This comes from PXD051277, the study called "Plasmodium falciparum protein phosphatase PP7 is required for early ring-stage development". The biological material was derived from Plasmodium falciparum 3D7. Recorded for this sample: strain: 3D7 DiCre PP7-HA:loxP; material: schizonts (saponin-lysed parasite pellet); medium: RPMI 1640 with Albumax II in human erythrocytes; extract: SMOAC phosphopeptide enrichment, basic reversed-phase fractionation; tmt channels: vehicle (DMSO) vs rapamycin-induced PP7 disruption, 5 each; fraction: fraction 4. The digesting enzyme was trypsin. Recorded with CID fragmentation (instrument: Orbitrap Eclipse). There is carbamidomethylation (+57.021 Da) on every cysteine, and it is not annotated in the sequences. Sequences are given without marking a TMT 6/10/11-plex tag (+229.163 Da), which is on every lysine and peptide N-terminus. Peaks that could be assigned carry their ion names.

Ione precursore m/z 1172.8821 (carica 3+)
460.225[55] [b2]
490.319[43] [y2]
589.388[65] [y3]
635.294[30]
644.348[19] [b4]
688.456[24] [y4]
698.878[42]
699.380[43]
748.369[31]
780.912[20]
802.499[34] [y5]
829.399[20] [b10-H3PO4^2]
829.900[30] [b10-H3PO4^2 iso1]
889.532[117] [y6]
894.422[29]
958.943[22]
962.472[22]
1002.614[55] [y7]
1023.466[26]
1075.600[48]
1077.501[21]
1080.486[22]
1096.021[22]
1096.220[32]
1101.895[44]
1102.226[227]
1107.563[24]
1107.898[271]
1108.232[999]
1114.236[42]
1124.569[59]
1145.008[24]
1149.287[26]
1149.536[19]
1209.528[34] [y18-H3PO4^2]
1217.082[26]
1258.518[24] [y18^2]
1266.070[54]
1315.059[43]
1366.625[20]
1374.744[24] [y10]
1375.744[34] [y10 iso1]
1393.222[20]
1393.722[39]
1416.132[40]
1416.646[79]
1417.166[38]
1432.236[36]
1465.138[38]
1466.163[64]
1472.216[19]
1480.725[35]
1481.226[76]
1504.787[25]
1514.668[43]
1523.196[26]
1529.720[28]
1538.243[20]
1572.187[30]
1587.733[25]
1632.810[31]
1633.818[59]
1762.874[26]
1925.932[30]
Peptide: DDAIKS[Phospho]NET[Phospho]YEEENEEISNVVNK [likely]; or DDAIKS[Phospho]NETY[Phospho]EEENEEISNVVNK [unlikely]; or DDAIKSNET[Phospho]Y[Phospho]EEENEEISNVVNK [unlikely]